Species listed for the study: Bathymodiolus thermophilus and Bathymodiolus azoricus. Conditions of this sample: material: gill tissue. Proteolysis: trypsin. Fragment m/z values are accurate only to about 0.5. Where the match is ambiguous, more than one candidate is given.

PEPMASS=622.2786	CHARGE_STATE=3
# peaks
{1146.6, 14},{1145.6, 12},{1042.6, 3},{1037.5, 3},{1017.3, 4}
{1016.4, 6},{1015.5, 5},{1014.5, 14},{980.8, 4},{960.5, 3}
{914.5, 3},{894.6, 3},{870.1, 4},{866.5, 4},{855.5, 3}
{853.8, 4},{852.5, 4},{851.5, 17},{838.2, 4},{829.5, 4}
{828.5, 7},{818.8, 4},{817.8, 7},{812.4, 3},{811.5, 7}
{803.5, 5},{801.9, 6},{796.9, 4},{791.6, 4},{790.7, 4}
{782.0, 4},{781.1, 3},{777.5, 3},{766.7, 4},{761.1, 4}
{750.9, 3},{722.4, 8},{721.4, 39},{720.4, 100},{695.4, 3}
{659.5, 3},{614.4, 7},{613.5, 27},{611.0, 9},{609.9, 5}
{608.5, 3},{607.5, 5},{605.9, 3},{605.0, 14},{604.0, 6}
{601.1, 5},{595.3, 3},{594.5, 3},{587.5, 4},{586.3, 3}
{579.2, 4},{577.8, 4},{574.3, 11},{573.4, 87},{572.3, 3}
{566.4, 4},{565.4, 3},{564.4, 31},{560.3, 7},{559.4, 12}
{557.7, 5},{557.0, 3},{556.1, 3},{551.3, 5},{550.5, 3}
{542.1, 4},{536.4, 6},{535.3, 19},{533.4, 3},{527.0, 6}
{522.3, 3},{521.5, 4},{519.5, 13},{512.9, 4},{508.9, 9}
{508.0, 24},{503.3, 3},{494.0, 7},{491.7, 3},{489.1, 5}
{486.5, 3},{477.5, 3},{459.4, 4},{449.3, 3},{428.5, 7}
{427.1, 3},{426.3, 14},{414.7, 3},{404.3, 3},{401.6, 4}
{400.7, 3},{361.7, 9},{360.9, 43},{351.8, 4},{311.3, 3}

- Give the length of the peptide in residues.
  Number of residues: 14.

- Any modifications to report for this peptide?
  No modifications to list.

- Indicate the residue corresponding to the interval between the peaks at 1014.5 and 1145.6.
  Here the gap is 131.1, a match for methionine (M) with its residue mass of 131.0.

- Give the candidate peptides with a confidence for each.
  DYRETYWMPDYTPK
How sure: firm
Competing matches: none in contention

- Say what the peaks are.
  [(360.9, "y6++"), (426.3, "y7++"), (508.0, "b7++"), (519.5, "y8++"), (564.4, "b4+"), (565.4, "b4+ isotope"), (573.4, "b8++"), (720.4, "y6+"), (721.4, "y6+ isotope"), (828.5, "b6+"), (829.5, "b6+ isotope"), (851.5, "y7+"), (852.5, "y7+ isotope"), (1014.5, "b7+"), (1015.5, "b7+ isotope"), (1037.5, "y8+"), (1145.6, "b8+")]

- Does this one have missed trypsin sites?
  Yes; the enzyme missed 1, after R3.

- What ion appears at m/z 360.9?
  At m/z 360.9: y6++, corresponding to the last 6 residues (PDYTPK), charge 2+.